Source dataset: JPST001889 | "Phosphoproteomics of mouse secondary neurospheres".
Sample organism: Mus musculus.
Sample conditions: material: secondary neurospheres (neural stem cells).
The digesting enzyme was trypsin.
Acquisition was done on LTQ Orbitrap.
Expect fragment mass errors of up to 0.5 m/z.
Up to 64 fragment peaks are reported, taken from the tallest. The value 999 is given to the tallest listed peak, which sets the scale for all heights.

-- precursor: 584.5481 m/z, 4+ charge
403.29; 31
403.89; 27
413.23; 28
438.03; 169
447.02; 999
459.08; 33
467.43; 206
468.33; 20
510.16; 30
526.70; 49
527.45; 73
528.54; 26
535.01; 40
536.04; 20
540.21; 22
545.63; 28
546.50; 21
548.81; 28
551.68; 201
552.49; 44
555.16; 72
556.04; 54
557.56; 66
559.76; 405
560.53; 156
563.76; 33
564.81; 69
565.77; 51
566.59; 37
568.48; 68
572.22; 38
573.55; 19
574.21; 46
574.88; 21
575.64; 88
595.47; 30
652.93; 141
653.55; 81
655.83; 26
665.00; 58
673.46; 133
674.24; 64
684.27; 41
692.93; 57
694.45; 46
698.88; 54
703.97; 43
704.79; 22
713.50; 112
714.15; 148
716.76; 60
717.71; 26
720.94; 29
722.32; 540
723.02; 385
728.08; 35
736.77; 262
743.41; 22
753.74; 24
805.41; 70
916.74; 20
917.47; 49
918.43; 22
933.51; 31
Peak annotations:
  447.02 y7²⁺
  467.43 b8-H3PO4²⁺ or y3
  527.45 b4
  528.54 b4 iso1
  559.76 p-H3PO4⁴⁺
  652.93 y11²⁺
  673.46 b12-H3PO4²⁺
  713.50 b12-H2O²⁺
  722.32 b12²⁺
  736.77 y18³⁺
  933.51 b8-H3PO4
Possible peptides:
1. KLERPPET[Phospho]PTVDPTVKYER - high
Modifications: phosphorylation on T8 | Formula: C100H164N27O35P | Mass error: +0.5 ppm | Cleavages seen: 4 of 18 | Protein: Chromodomain-helicase-DNA-binding protein 4 (Chd4, Q6PDQ2) | Neutral mass: 2334.163 Da